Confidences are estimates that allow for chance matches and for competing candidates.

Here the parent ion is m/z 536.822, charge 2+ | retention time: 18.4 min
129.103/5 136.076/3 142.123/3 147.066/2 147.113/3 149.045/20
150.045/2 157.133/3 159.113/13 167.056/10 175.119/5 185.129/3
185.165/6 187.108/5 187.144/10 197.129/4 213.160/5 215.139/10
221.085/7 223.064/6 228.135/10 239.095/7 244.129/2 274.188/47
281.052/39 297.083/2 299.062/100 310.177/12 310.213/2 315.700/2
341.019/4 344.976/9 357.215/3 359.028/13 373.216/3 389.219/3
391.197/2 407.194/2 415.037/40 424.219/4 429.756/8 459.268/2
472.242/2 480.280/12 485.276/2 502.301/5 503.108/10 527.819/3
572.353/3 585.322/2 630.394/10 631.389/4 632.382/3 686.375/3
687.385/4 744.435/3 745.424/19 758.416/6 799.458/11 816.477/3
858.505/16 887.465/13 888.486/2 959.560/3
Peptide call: LTLDKLDVR
Probability: 0.99
Not ruled out: nothing close
Mods: none; Formula: C47H85N13O15; Theoretical neutral mass: 1071.6288 Da; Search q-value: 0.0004; Source protein: Phosphoglycerate kinase 2 (PGK2, P07205); Organism: Homo sapiens
Assignments: {"175.12": "y1", "187.14": "a2", "197.13": "b2-H2O", "215.14": "b2", "274.19": "y2", "310.21": "b3-H2O", "315.70": "y5(2+)", "357.22": "int. LDK", "373.22": "y6(2+)", "389.22": "y3", "429.76": "y7(2+)", "472.24": "int. DKLD", "480.28": "y8(2+)", "485.28": "y4-NH3", "502.30": "y4", "527.82": "parent-H2O(2+)", "630.39": "y5", "745.42": "y6", "799.46": "b7", "858.51": "y7", "959.56": "y8"}

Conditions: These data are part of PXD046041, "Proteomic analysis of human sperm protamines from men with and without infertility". Species sampled: Homo sapiens. The sample: material: sperm; extract: acid-extracted protamines, gel bands of protamine 1 and 2. Cleaved with trypsin. The mass spectrometer used for acquisition was Orbitrap Fusion Lumos.